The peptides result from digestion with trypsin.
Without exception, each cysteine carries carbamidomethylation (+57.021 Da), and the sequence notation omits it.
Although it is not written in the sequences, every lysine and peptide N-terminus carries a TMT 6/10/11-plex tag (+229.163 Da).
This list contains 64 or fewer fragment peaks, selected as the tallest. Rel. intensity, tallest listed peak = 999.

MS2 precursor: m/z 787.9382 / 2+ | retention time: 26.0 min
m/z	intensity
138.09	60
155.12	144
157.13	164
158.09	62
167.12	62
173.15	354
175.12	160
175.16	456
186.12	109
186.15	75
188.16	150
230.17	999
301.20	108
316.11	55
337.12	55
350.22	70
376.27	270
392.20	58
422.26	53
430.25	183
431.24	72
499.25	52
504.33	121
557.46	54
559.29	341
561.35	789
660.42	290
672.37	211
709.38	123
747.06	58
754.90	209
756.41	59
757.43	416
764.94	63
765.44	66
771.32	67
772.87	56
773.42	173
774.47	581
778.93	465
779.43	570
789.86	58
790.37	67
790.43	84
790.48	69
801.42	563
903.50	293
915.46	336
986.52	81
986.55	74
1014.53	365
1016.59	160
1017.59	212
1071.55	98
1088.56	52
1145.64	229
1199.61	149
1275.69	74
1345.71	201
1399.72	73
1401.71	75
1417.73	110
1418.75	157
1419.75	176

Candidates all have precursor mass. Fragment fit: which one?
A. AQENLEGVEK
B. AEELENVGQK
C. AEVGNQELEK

AEELENVGQK, choice B.

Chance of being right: 99%
Fragment annotation:
376.27 → y1
504.33 → y2
561.35 → y3
660.42 → y4
774.47 → y5
903.50 → y6
1016.59 → y7
1145.64 → y8
301.20 → b1
430.25 → b2
559.29 → b3
672.37 → b4
801.42 → b5
915.46 → b6
1014.53 → b7
1071.55 → b8
1199.61 → b9
757.43 → y5-17
773.42 → a5
778.93 → prec-18^2
779.43 → prec-17^2
230.17 → intact tag